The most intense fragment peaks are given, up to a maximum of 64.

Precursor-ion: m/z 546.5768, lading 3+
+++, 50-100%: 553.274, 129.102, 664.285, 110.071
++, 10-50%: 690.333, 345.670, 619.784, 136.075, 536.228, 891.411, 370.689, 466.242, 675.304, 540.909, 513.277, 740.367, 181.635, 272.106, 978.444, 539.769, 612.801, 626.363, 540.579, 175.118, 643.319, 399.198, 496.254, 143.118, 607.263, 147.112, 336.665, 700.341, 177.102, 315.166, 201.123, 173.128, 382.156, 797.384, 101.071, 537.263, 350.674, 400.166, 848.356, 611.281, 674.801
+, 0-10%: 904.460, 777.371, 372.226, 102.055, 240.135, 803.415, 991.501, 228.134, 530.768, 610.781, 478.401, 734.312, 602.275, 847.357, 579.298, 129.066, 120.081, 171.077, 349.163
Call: C(pyrocam)KQC(cam)SSTLHSGAYR, moderate, 75%
Observed mass: 1636.709 Da
Peak labels:
| m/z | ion |
|---|---|
| 101.07 | immonium Q |
| 110.07 | immonium H |
| 129.07 | GA internal |
| 136.08 | immonium Y |
| 175.12 | y1 |
| 272.11 | b2 |
| 336.67 | y6-H2O++ |
| 345.67 | y6++ |
| 382.16 | b3-H2O |
| 400.17 | b3 |
| 466.24 | y4 |
| 496.25 | y9++ |
| 530.77 | y10-H2O++ |
| 539.77 | y10++ |
| 540.58 | precursor-H2O+++ |
| 540.91 | precursor-NH3+++ |
| 553.27 | y5 |
| 610.78 | y11-H2O++ |
| 611.28 | y11-H2O++ isotope |
| 619.78 | y11++ |
| 674.80 | y12-H2O++ |
| 675.30 | y12-NH3++ |
| 690.33 | y6 |
| 803.42 | y7 |
| 904.46 | y8 |
| 991.50 | y9 |

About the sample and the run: Source organism: Mus musculus. Experimental condition: material: keratinocytes; genotype: Cre-inducible TurboID-MAP3K1 transgenic. Peptides were generated by digestion with trypsin. MS instrument: Orbitrap Eclipse | fragmentation: HCD.